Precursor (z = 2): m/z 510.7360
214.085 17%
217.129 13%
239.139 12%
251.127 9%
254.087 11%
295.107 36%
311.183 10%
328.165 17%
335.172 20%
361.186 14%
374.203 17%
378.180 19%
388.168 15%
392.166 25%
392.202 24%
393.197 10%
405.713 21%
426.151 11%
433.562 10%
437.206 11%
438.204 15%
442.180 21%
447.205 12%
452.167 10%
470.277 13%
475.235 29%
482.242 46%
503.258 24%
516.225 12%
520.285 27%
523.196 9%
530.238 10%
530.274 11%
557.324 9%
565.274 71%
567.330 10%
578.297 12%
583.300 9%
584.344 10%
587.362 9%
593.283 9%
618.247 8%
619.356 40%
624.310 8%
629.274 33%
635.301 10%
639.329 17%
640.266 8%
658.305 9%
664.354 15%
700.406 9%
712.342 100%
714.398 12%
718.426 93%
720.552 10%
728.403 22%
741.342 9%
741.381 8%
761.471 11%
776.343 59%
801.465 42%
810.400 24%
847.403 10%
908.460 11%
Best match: FPFM[Oxidation]FMGK, probability 99%
Mods: oxidation on M4
Elemental formula: C50H69N9O10S2
Monoisotopic mass: 1019.4609 Da
Intensity explained: 31%
Backbone bonds with an ion: 5 of 7
Peaks accounted for: 335.172 = y3, 392.202 = b3, 437.206 = y7^2, 475.235 = b4-CH4SO, 482.242 = y4, 565.274 = y5-CH4SO, 629.274 = y5, 712.342 = y6-CH4SO, 776.343 = y6

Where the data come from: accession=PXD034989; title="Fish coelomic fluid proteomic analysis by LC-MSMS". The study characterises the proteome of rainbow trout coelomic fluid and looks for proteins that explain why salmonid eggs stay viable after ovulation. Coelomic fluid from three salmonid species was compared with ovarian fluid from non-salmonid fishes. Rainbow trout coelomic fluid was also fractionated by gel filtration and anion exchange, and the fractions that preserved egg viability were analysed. The digest was prepared with trypsin. Mass spectrometer: timsTOF Pro.